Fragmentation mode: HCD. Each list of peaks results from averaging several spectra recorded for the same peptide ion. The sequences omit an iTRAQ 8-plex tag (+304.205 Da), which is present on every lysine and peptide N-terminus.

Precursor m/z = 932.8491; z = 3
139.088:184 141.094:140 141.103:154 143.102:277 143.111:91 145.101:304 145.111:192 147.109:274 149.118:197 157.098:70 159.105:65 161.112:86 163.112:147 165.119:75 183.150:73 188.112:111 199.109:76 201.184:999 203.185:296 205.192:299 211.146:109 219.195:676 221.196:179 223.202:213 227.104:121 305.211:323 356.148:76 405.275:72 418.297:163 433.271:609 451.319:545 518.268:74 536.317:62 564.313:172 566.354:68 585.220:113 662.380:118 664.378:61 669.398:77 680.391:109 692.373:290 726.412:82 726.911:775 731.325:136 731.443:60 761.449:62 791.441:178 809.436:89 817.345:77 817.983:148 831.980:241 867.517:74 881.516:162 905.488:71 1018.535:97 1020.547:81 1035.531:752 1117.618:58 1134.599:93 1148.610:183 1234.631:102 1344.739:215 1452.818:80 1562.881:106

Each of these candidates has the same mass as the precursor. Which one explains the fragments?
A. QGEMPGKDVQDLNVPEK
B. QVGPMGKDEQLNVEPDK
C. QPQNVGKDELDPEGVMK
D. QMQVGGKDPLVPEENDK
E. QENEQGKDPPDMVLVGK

D
Matched b and y ions: 3 for A, 3 for B, 3 for C, 17 for D and 2 for E.

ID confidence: high
Fragment matches: y1 = 451.319 | y3 = 680.391 | y4 = 809.436 | y6 = 1035.531 | y6 2+ = 518.268 | y7 = 1134.599 | y9 = 1344.739 | b1 = 433.271 | b2 = 564.313 | b3 = 692.373 | b4 = 791.441 | b6 = 905.488 | b7 2+ = 669.398 | b8 = 1452.818 | b8 2+ = 726.911 | b10 2+ = 831.980 | b11 2+ = 881.516 | y3-H2O = 662.380 | a1 = 405.275 | a2 = 536.317 | a3 = 664.378 | int VG = 157.098 | int PL-CO = 183.150 | int PE-CO = 199.109 | int PL = 211.146 | int PE = 227.104 | int PEE = 356.148 | int PEEND = 585.220 | whole tag = 305.211